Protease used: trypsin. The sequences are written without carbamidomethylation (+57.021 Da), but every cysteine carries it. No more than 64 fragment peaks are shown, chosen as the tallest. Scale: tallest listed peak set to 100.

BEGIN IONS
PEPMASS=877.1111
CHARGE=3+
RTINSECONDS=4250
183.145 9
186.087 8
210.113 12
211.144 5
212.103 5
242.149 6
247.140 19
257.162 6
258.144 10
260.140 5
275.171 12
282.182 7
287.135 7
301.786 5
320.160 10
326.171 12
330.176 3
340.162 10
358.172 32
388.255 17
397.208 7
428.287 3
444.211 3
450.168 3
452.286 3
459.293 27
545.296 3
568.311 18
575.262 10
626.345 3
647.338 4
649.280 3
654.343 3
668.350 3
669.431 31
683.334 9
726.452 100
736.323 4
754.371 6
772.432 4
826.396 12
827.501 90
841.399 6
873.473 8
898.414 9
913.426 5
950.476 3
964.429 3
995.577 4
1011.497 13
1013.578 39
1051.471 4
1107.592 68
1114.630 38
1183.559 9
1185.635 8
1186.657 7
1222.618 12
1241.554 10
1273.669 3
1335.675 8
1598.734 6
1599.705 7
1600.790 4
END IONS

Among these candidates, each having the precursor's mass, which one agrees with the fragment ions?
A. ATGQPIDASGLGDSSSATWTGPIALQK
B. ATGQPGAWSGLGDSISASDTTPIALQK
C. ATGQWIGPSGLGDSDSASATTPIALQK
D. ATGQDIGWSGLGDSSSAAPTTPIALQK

Candidate A: ATGQPIDASGLGDSSSATWTGPIALQK. Looking at matched b and y ions, we get 16 for A, 6 for B, 5 for C and 5 for D.

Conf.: 99%
Peak identities: y7 726.452, y8 827.501, y9 1013.578, y10 1114.630, b4 358.172, y6 669.431, y4 459.293, b6 568.311, y3 388.255, b11 1011.497, y2 275.171, int(PID) 326.171, b4-H2O 340.162, y2-NH3 258.144, b13 1183.559, b7 683.334, b10 898.414, int(GQ) 186.087, b18-NH3 1599.705, int(PIDA) 397.208, int(TGQ) 287.135, int(PIA) 282.182, y2-H2O 257.162, int(LQ) 242.149, b9 841.399, b18-H2O 1598.734, b8 754.371, int(PI) 211.144, b3-H2O 212.103, y16-H2O 1600.790, y9-H2O 995.577, a4 330.176